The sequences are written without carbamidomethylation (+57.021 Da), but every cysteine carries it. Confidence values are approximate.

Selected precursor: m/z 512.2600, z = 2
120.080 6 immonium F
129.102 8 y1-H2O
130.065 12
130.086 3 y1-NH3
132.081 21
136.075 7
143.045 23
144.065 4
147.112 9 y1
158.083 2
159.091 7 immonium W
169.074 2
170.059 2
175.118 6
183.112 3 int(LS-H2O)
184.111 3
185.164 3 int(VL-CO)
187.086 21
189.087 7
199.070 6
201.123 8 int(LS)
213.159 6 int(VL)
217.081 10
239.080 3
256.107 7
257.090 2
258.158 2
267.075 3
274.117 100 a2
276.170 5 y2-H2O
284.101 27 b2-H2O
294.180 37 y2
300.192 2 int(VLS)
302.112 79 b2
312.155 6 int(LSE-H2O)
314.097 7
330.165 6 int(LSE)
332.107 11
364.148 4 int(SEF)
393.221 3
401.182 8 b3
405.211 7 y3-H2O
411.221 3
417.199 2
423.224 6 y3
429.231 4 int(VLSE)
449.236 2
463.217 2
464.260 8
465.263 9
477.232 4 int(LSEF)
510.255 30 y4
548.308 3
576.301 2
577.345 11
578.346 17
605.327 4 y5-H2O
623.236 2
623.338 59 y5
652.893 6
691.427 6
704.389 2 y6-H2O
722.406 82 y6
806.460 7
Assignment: DWVLSEFK
Certainty: high, 99%
Calculated mass: 1022.5073 Da
Precursor error: -1.8 ppm
Intensity explained: 68%
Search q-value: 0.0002
Likely interfering peptide: DTDILAAFR, 2+, precursor 511.27. Ions: y1 175.12, b2 217.08, b3 332.11, y3 393.22, y4 464.26, y5 577.35

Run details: The sample is from Marchantia polymorpha. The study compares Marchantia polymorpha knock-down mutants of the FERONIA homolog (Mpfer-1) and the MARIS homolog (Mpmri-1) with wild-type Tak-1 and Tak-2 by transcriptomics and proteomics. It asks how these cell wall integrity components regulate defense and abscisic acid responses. Recorded for this sample: run type: fraction series; material: thallus with rhizoids; pooled conditions: Tak-1, Tak-2, Mpfer-1, Mpmri-1; extract: strong cation exchange fractionation; fraction: SCX fraction 7. The peptides come from proteins digested with trypsin. MS instrument: Q Exactive Plus | fragmentation: HCD.